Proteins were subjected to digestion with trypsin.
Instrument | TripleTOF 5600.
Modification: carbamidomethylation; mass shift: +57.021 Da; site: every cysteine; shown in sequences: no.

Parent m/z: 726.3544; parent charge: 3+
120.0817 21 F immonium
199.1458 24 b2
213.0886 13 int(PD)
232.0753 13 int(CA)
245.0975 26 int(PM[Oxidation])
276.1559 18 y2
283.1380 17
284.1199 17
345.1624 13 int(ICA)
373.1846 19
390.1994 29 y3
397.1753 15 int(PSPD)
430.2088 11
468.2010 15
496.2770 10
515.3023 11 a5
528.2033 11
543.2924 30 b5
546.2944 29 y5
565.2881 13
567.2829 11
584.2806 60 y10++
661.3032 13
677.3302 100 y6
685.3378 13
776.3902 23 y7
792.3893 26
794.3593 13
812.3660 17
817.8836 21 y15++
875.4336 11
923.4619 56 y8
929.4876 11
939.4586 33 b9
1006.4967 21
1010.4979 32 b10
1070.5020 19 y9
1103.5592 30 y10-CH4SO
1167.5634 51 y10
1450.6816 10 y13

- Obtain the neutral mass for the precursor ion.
  (m/z − 1.00728) × 3 = 2176.041 Da.

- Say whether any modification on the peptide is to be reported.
  Yes, this peptide carries oxidation on M12.

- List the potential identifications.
  VVICAPSPDAPM[Oxidation]FVMGVNEK
Confidence: confident
Lower-ranked matches: n/a